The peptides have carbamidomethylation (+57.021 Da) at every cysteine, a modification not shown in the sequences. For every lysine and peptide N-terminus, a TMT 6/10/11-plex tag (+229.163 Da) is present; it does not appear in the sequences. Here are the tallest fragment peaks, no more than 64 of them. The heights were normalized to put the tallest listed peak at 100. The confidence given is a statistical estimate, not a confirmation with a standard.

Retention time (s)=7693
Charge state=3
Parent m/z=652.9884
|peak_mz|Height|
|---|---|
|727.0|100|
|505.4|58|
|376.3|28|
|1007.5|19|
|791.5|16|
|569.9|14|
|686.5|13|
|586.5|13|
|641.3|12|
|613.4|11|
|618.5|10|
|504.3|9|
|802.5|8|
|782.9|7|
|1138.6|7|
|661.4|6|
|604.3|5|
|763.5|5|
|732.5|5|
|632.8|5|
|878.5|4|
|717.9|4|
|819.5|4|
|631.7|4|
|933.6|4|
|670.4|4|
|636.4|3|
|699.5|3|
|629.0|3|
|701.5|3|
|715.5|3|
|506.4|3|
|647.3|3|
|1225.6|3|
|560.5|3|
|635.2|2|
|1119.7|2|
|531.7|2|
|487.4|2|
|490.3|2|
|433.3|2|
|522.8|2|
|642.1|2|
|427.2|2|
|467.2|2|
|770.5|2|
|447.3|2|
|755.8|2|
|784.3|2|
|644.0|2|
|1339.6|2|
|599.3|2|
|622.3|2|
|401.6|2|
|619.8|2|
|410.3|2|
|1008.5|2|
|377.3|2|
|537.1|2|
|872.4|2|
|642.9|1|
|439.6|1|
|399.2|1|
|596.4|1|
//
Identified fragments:
376.3: y(1)+ +K
505.4: y(2)+ +E
618.5: y(3)+ +L
732.5: y(4)+ +N
819.5: y(5)+ +S
490.3: b(2)+ +ME
763.5: b(4)+ +CL
878.5: b(5)+ +D
1007.5: b(6)+ +E
504.3: b(6)++
1138.6: b(7)+ +M
569.9: b(7)++
1225.6: b(8)+ +S
613.4: b(8)++
1339.6: b(9)+ +N
670.4: b(9)++
727.0: b(10)++ +L
791.5: b(11)++ +E
487.4: y(2)-H2O+
715.5: y(4)-NH3+
802.5: y(5)-NH3+
933.6: y(6)-NH3+
604.3: b(8)-H2O++
661.4: b(9)-H2O++
717.9: b(10)-H2O++
377.3: y(1)+ isotope
506.4: y(2)+ isotope
1008.5: b(6)+ isotope
Ranked matches: {"MECLDEMSNLEK": "99%"}
Modifications: only the fixed ones
Molecular formula: C75[13C]8H139N17[15N]2O28S3
Share of listed intensity explained: 74%
Cleavages seen: 9 of 11
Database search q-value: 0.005
Protein match: Breast cancer metastasis-suppressor 1-like protein (BRMS1L, Q5PSV4)
Protein's organism: Homo sapiens
Measured neutral mass: 1955.943 Da
Order not fixed by the main ion series: M1-E2, C3-L4

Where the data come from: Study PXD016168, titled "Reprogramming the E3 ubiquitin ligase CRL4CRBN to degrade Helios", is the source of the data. Source species: Homo sapiens. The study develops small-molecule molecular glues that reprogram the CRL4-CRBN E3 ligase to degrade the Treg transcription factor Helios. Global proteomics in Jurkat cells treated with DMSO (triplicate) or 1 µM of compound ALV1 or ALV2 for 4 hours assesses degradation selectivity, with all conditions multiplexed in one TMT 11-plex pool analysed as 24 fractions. Protein digestion was performed with trypsin. Spectra were recorded on Orbitrap Fusion Lumos using CID fragmentation. MS2 resolution: low (0.5 m/z tolerance).